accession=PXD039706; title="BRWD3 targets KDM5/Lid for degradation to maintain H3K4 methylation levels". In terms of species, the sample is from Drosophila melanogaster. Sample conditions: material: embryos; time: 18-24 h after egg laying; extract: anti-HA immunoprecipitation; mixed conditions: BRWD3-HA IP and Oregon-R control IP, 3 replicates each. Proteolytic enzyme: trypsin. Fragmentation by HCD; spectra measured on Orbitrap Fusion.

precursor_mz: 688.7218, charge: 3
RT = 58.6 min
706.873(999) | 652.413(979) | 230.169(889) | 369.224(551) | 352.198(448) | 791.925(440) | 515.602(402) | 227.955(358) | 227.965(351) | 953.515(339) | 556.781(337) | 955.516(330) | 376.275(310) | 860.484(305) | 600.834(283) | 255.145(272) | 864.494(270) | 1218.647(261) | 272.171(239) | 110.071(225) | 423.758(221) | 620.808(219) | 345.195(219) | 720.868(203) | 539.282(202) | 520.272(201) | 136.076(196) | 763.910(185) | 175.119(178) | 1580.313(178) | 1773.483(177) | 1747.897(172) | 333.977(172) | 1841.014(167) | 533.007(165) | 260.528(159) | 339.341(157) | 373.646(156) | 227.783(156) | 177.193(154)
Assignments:
y1+ +R: 175.119
y2+ +P: 272.171
y3+ +P: 369.224
y6+ +LGI: 652.413
y8+ +PD: 864.494
y11+ +PEQ: 1218.647
y14++ +GSK(+229.16): 860.484
b1+ +(+229.16)-D: 345.195
b4++ +GSK(+229.16): 423.758
b7++ +PEQ: 600.834
b9++ +PD: 706.873
b11++ +LG: 791.925
y2-NH3+: 255.145
y3-NH3+: 352.198
intact tag: 230.169
Possible sequences:
* (+229.16)-DGSK(+229.16)PEQPDLGIPPR - 0.99
Modifications: a TMT 6/10/11-plex tag on the N-terminus and a TMT 6/10/11-plex tag on K4
Theoretical neutral mass: 2063.1417 Da
Error: +0.9 ppm
Intensity explained: 54%
Backbone bonds with an ion: 8 of 14
Protein: Titin (sls, Q9I7U4)
Protein's organism: Drosophila melanogaster
Observed mass: 2063.144 Da
Stretches of unproven order: G2-K4, P5-Q7, P8-D9, L10-G11